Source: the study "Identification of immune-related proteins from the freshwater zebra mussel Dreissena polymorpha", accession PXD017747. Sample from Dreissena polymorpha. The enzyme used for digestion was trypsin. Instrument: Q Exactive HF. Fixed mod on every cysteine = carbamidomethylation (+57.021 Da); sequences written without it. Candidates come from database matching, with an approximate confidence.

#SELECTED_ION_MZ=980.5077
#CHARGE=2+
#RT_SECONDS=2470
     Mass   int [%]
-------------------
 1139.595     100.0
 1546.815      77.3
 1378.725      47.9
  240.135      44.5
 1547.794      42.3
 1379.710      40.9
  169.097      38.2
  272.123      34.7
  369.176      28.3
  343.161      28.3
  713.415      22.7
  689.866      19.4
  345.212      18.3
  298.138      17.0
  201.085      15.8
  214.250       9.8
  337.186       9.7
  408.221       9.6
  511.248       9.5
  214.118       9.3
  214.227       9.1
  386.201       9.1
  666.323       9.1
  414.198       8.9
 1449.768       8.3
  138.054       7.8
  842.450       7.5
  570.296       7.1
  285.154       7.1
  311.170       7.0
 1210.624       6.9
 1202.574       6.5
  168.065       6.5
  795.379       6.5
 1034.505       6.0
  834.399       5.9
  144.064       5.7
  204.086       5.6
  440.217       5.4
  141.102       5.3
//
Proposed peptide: AEAAAPAPAAPAEEPVATPTK
Estimated probability: 99%
Formula: C86H138N22O30
Explained intensity: 77%
Protein match: Uncharacterized protein (DPMN_145072, A0A9D4J0V8)
Order taken from the database: A1-E2, P8-A9, P11-E13, P15-T18, P19-K21
Fragment annotation:
* 141.10 = AP-CO internal
* 169.10 = AP internal
* 201.09 = b2
* 214.12 = AAA internal
* 240.14 = AAP internal
* 272.12 = b3
* 298.14 = PAE internal
* 311.17 = AAAP internal
* 337.19 = APAP internal
* 343.16 = b4
* 345.21 = y3
* 369.18 = APAE internal
* 386.20 = a5
* 408.22 = PAPAA internal
* 414.20 = b5
* 511.25 = b6
* 570.30 = y11++
* 689.87 = y14++
* 713.42 = y7
* 842.45 = y8
* 1139.60 = y11
* 1210.62 = y12
* 1378.73 = y14
* 1449.77 = y15
* 1546.82 = y16